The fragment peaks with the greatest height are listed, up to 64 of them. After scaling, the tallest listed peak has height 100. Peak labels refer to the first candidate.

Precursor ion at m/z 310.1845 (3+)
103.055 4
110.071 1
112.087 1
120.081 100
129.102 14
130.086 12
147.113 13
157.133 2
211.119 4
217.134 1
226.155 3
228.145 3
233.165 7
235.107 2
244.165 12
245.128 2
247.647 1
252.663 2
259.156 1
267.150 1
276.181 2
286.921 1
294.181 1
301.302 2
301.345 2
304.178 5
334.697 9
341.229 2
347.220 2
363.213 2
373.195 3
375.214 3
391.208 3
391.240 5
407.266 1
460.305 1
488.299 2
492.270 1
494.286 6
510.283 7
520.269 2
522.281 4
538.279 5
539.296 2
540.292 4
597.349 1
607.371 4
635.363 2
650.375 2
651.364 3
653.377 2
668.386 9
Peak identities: y1 +K (147.113), y2 +F (294.181), y4 +RF (597.349), y5 +A (668.386), y5²⁺ (334.697), y6²⁺ +I (391.240), b4 (488.299), b5 +F (635.363), y1-H2O (129.102), y1-NH3 (130.086), y5-NH3 (651.364), a2 (233.165), a4 (460.305), a5 (607.371), precursor-H2O³⁺ (304.178), int(AR) (228.145), int(IAR) (341.229), int(ARF) (375.214), int(ARFF) (522.281), imm(R-NH3) (112.087), imm(F) (120.081)
Interpretation: FIARFFK [99%]
Theoretical neutral mass: 927.5331 Da
Mass error: -1.5 ppm
Bond coverage: 6 of 6
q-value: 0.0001
Neutral mass: 927.532 Da

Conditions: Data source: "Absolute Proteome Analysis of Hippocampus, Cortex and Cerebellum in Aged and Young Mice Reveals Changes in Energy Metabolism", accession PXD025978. The sample under study is from Mus musculus. Sample details: strain: C57BL/10J; extract: SDS lysate, MED FASP LysC and trypsin digest. The protease used was trypsin. Instrument = Q Exactive HF; fragmentation = HCD.